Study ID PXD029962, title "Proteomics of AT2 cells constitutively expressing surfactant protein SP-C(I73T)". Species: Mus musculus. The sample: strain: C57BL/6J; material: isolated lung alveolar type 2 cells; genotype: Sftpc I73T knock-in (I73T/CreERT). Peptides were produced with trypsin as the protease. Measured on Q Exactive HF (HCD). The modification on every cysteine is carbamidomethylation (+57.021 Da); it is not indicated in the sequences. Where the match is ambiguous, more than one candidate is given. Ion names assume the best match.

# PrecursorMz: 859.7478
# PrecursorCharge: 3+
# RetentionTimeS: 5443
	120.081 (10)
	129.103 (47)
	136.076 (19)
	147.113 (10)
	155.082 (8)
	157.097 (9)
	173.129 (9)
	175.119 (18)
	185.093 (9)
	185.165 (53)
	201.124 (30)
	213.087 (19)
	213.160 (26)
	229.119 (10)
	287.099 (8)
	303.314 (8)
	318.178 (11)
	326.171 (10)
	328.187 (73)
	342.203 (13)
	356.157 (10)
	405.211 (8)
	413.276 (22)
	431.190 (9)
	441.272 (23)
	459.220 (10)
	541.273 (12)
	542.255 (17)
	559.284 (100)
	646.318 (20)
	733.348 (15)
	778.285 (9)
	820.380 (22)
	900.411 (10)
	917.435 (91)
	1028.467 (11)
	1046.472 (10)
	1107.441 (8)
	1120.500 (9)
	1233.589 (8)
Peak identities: y1 at 147.11, y3 at 318.18, y4 at 405.21, y6 at 559.28, y7 at 646.32, y8 at 733.35, y9 at 820.38, y10 at 917.44, y10(2+) at 459.22, y11 at 1046.47, b2 at 213.16, b3 at 328.19, b4 at 441.27, y1-H2O at 129.10, y6-H2O at 541.27, y6-NH3 at 542.26, y10-NH3 at 900.41, y11-H2O at 1028.47, a2 at 185.17, a4 at 413.28, int(PG) at 155.08, int(PS-CO) at 157.10, int(SL-CO) at 173.13, int(PS) at 185.09, int(SL) at 201.12, int(DI) at 229.12, int(DII) at 342.20, int(PGSN) at 356.16
Sequences that fit:
1) LVDIICDKMNESLEPSSSPGSNGK (99%)
Modifications: only the fixed ones | Calculated monoisotopic mass: 2576.2098 Da | Error: +4.6 ppm | Intensity explained: 84% | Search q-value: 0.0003 | Species: Mus musculus | Observed mass: 2576.222 Da | Order not shown by the fragments: L1-V2, I5-L13, P19-G20, N22-G23